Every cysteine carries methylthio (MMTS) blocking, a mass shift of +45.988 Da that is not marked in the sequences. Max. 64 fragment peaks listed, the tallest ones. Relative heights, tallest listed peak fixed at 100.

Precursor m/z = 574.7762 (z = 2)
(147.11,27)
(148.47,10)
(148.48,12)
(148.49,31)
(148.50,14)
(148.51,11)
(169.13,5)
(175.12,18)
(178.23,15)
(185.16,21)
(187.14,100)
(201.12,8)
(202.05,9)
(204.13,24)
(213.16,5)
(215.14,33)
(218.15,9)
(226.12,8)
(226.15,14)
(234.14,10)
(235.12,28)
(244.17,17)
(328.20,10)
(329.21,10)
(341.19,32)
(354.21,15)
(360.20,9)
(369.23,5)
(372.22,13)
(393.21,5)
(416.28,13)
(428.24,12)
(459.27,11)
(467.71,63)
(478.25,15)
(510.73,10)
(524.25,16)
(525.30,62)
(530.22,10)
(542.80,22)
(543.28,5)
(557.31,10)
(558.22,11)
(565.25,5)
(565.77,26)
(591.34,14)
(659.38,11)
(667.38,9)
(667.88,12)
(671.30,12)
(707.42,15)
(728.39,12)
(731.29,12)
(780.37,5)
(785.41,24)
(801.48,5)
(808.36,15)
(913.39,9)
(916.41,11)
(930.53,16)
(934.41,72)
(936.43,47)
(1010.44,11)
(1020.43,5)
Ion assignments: 147.11 [y1] | 187.14 [a2] | 204.13 [y2] | 215.14 [b2] | 341.19 [y3] | 393.21 [y7^2] | 467.71 [y8^2] | 478.25 [y4] | 524.25 [y9^2] | 530.22 [a5] | 558.22 [b5] | 565.77 [precursor-18^2] | 591.34 [y5] | 671.30 [b6] | 728.39 [y6] | 780.37 [a7] | 785.41 [y7] | 808.36 [b7] | 934.41 [y8]
Peptide call: TLCGHLHHGK
Confidence: 0.99
Modifications: only the fixed ones
Theoretical neutral mass: 1147.5379 Da
Backbone bonds with an ion: 9 of 9
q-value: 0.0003
Residues the ladder does not order: none

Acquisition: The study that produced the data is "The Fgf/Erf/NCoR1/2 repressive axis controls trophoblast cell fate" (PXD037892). In terms of species, the sample is from Mus musculus. Recorded for this sample: strain: TSGFP trophoblast stem cell line; material: trophoblast stem cells; genotype: Tbl1x-3xFlag overexpression; treatment: PD0325901; dose: 3 µM; extract: anti-FLAG co-immunoprecipitation of nuclear extract, on-bead digest; method: Orbitrap Fusion Lumos. Protein digestion was performed with trypsin. Peptides were fragmented with HCD.